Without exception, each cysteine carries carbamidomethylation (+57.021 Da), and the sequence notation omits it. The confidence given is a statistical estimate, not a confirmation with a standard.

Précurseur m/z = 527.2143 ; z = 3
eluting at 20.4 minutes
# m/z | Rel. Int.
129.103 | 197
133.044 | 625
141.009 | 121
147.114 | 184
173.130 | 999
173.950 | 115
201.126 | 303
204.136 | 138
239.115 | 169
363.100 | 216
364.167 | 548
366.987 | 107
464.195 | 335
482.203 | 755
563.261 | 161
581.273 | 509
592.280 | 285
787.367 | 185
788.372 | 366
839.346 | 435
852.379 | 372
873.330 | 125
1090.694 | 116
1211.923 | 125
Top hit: HTGGEVCSCDICGK [0.99]
Molecular formula: C60H98N20O24S3; Bonds covered: 8 of 13; Protein's organism: Trichoplusia ni; Precursor neutral mass: 1578.621 Da; Order not shown by the fragments: H1-T2, G3-E5, S8-C9, D10-I11
Assignments: y1-H2O = 129.10, immonium C(cam) = 133.04, y1 = 147.11, y2 = 204.14, b2 = 239.12, int(SCD) = 363.10, y3 = 364.17, b5-H2O = 464.20, b5 = 482.20, b6-H2O = 563.26, b6 = 581.27, y5 = 592.28, y7 = 839.35

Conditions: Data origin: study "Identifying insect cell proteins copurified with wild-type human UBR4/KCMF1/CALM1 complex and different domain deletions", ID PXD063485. Sample from Trichoplusia ni. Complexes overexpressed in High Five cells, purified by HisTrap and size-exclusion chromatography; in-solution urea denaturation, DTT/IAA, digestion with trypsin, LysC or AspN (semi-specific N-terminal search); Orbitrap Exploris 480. The sample: strain: High Five cells; material: purified recombinant human UBR4/KCMF1/CALM1 complex with copurified insect proteins; extract: HisTrap affinity and size-exclusion purification. Proteolytic enzyme: trypsin. Precursors were fragmented using HCD; instrument: Orbitrap Exploris 480.